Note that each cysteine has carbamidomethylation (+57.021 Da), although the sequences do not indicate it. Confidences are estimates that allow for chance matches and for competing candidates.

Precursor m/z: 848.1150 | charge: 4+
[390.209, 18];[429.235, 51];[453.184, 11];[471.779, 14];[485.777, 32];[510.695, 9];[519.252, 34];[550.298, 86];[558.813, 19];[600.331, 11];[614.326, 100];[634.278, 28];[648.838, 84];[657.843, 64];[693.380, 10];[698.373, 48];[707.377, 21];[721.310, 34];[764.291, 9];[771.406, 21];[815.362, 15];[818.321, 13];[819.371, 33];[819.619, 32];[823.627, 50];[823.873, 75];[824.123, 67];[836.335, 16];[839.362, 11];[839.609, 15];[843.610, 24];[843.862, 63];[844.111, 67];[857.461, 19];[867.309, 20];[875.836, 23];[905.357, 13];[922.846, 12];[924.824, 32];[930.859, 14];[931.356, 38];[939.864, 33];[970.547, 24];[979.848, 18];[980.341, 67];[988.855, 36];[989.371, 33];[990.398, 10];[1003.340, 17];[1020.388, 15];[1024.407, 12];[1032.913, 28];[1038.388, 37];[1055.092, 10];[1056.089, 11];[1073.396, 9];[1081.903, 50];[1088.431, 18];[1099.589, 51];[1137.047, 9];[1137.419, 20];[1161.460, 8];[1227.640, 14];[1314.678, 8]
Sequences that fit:
1) LLLHHQDLEQSVQDDKEDQDS[+79.9663]DSDETNR (99%)
PTMs: phosphorylation on S21; Monoisotopic mass: 3388.4328 Da; Precursor error: -0.6 ppm; Cleavages seen: 15 of 27; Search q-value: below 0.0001; Precursor neutral mass: 3388.431 Da
Interpreted peaks:
390.209	y3 +TNR
519.252	y4 +E
634.278	y5 +D
721.310	y6 +S
836.335	y7 +D
1003.340	y8 +S[+79.9663]
867.309	y14^2+
924.824	y15^2+ +D
988.855	y16^2+ +Q
1038.388	y17^2+ +V
1081.903	y18^2+ +S
764.291	y19^3+ +Q
1055.092	y26^3+
857.461	b7
429.235	b7^2+
970.547	b8 +L
485.777	b8^2+
1099.589	b9 +E
550.298	b9^2+
1227.640	b10 +Q
614.326	b10^2+
1314.678	b11 +S
657.843	b11^2+
707.377	b12^2+ +V
771.406	b13^2+ +Q
818.321	y7-H2O
905.357	y8-H3PO4
453.184	y8-H3PO4^2+
1020.388	y9-H3PO4
510.695	y9-H3PO4^2+
875.836	y15-H3PO4^2+
939.864	y16-H3PO4^2+
979.848	y16-H2O^2+
980.341	y16-NH3^2+
1032.913	y18-H3PO4^2+
1073.396	y18-NH3^2+
1137.419	y19-NH3^2+
1161.460	y20-H3PO4^2+
648.838	b11-H2O^2+
698.373	b12-H2O^2+
823.627	p-H3PO4^4+
843.610	p-H2O^4+
843.862	p-NH3^4+
823.873	p-H3PO4^4+ iso1
824.123	p-H3PO4^4+ iso2
844.111	p-NH3^4+ iso1

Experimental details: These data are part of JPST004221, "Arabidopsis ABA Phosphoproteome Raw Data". The sample comes from Arabidopsis thaliana. Sample conditions: strain: Col-0; genotype: wild type; material: root; treatment: abscisic acid (ABA); dose: 50 µM; time: 0 min; extract: phosphopeptide enrichment (HAMMOC). Protease: trypsin. The peptide ions were fragmented by HCD; the mass spectrometer was Q Exactive.